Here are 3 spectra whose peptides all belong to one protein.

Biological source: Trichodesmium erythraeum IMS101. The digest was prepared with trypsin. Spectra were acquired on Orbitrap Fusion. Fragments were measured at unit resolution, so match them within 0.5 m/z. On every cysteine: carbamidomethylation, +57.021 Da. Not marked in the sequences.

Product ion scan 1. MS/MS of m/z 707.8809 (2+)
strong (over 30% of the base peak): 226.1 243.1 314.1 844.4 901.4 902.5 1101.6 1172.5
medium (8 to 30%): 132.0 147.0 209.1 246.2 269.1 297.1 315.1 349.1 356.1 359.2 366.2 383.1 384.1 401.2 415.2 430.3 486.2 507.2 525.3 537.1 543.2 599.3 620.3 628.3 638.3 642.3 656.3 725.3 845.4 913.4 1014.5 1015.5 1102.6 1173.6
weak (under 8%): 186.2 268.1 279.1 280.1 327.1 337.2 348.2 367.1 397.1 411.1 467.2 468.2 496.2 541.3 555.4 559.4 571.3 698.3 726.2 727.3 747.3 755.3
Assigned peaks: y1 +K = 147.0, y2 +V = 246.2, y3 +I = 359.2, y4 +A = 430.3, y5 +E = 559.4, y7 +ST = 747.3, y8 +P = 844.4, y9 +G = 901.4, y10 +L = 1014.5, y11 +S = 1101.6, y12 +A = 1172.5, b2 +NQ = 243.1, b3 +A = 314.1, b4 +S = 401.2, b6 +LG = 571.3, b8 +PS = 755.3, y5-18 = 541.3, b2-17 = 226.1, b3-17 = 297.1, b4-18 = 383.1, b5-18 = 496.2, a5 = 486.2, a6 = 543.2, a8 = 727.3, y8 M+1 = 845.4, y9 M+1 = 902.5, y10 M+1 = 1015.5, y11 M+1 = 1102.6, y12 M+1 = 1173.6
Sequence: NQASLGPSTEAIVK [99%]

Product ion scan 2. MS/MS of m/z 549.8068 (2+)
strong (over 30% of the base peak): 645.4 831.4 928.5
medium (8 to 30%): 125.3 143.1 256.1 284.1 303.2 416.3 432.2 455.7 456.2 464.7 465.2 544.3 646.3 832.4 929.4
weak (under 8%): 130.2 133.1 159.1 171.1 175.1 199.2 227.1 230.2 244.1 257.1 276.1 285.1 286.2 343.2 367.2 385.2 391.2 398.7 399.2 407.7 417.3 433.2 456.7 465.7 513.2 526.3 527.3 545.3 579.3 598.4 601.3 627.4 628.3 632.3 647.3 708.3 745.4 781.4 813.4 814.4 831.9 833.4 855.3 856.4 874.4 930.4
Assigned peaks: y1 +R = 175.1, y3 +GA = 303.2, y4 +L = 416.3, y5 +Q = 544.3, y6 +T = 645.4, y7 +W = 831.4, y8 +P = 928.5, y8(2+) = 464.7, b2 +GI = 171.1, y4-17 = 399.2, y6-18 = 627.4, y7-18 = 813.4, y8-18(2+) = 455.7, a2 = 143.1, immonium W = 159.1, y4 M+1 = 417.3, y5 M+1 = 545.3, y6 M+1 = 646.3, y8 M+1 = 929.4
Sequence: GIPWTQLGAR [99%]

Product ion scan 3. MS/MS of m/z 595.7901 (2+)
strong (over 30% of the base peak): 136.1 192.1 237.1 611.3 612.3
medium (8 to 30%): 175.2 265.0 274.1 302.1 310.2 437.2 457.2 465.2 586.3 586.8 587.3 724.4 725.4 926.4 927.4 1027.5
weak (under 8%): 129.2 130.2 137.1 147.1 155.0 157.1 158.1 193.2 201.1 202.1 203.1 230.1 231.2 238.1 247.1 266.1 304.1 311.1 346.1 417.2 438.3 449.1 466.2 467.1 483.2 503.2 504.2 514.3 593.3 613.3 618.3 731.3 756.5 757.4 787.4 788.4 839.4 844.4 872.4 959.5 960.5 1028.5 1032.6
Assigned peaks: y1 +K = 147.1, y2 +Y = 310.2, y3 +F = 457.2, y4 +G = 514.3, y5 +P = 611.3, y6 +I = 724.4, y7 +D = 839.4, y8 +S = 926.4, y9 +T = 1027.5, b2 +YT = 265.0, b4 +SD = 467.1, y5-18 = 593.3, b2-18 = 247.1, b4-18 = 449.1, a2 = 237.1, precursor-18(2+) = 586.8, y5 M+1 = 612.3, y6 M+1 = 725.4, y8 M+1 = 927.4, y9 M+1 = 1028.5
Sequence: YTSDIPGFYK [99%]

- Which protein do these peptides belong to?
  Cyanophycin synthetase (Tery_1965, Q113V7).

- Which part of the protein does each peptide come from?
  YTSDIPGFYK (36-45), NQASLGPSTEAIVK (159-172), GIPWTQLGAR (178-187).

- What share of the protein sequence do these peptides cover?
  covered=34; length=902 residues; coverage=4%